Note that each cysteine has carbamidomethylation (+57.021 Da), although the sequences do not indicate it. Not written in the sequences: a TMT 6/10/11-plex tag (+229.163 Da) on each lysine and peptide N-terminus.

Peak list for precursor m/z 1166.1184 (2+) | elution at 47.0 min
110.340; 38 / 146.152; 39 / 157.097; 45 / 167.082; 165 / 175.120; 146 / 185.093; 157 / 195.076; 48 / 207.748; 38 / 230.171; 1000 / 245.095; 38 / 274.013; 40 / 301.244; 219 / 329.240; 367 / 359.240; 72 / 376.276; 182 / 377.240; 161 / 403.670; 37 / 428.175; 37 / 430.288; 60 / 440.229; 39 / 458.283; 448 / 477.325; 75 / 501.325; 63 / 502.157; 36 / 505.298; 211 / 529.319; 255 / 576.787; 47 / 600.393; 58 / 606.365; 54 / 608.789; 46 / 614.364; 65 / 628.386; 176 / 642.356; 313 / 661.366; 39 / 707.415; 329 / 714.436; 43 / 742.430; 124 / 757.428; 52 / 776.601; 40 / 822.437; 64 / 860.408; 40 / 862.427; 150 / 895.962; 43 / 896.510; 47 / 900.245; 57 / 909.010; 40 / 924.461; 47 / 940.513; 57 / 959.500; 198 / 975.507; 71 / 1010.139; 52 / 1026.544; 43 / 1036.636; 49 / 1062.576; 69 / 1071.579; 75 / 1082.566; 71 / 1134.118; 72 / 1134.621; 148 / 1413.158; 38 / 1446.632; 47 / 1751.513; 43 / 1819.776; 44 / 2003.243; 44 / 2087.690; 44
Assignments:
376.276	y1 +K
477.325	y2 +T
606.365	y3 +E
707.415	y4 +T
822.437	y5 +D
959.500	y6 +H
329.240	b1 +V
458.283	b2 +E
529.319	b3 +A
628.386	b4 +V
742.430	b5 +N
896.510	b7-CH4SO
1082.566	b9-CH4SO
301.244	a1
430.288	a2
501.325	a3
600.393	a4
714.436	a5
1134.118	prec-CH4SO++
230.171	cleaved tag
1134.621	prec-CH4SO++ isotope
Putative IDs: {"VEAVNM[+15.9949]AEGIIHDTETK": "almost certain"}
Molecular formula: C94[13C]8H169N23[15N]2O34S
Monoisotopic mass: 2330.2194 Da
Explained intensity: 57%
Taxon: Mus musculus

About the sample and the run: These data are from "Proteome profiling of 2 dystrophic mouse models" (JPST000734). This one is from Mus musculus. Sample conditions: strain: C57BL/6 background; material: tibialis anterior muscle; health: mixed: healthy and Duchenne muscular dystrophy models; time: 16 weeks of age; multiplexed genotypes: wild type, mdx, mdx52 (3 mice each); fraction: IEF fraction 41. Cleavage enzyme: trypsin. For these measurements the instrument was Q Exactive and fragmentation was done by HCD.